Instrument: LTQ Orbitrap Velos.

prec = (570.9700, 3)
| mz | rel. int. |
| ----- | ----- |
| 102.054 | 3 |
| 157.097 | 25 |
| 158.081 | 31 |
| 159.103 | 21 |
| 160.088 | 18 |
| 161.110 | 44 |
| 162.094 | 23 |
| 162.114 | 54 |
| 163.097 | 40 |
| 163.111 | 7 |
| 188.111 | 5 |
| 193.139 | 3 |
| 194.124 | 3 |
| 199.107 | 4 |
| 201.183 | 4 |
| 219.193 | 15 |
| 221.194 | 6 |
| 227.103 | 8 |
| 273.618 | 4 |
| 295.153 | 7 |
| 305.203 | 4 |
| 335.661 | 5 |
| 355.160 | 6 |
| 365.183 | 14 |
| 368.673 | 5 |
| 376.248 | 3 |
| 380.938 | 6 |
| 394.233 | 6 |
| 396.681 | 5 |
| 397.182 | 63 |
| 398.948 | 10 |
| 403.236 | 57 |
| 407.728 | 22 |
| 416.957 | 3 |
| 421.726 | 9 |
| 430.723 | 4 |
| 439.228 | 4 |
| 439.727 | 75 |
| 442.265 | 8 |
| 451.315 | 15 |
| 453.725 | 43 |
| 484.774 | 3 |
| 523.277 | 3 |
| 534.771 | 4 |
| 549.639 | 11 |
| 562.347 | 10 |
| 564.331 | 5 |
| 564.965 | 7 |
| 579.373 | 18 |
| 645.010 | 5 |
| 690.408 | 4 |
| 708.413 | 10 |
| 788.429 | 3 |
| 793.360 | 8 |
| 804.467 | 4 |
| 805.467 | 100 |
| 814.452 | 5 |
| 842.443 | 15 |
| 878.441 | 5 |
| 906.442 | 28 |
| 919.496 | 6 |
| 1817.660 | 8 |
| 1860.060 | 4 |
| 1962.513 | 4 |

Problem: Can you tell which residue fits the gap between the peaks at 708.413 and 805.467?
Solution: Spacing 97.054 -> proline (P), residue mass 97.053.

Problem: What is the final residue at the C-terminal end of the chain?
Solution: K, that is, lysine.

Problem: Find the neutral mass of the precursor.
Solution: In daltons, 1709.888, from (m/z − 1.00728) × 3.

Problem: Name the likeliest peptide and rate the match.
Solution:
1. (itraq8)-HM(ox)M(ox)GLPEQK(itraq8): 0.99

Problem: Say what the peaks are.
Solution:
451.32  y1 +K(itraq8)
579.37  y2 +Q
708.41  y3 +E
805.47  y4 +P
403.24  y4^2
442.27  b1 +(itraq8)-H
295.15  b2^2 +M(ox)
368.67  b3^2 +M(ox)
793.36  b4 +G
397.18  b4^2
906.44  b5 +L
453.73  b5^2
562.35  y2-NH3
690.41  y3-H2O
394.23  y4-H2O^2
842.44  b5-CH4SO
878.44  a5
549.64  prec-CH4SO^3
564.97  prec-H2O^3
199.11  int. PE-CO
227.10  int. PE
355.16  int. PEQ
102.05  imm E

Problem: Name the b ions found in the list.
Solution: b1, b2, b3, b4 and b5.

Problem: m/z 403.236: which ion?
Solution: m/z 403.236: y4^2, the last 4 residues (PEQK), charge 2+.

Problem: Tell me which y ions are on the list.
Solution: y1, y2, y3 and y4.

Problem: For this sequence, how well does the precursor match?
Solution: Theoretical m/z 570.9758; mass error -10.1 ppm.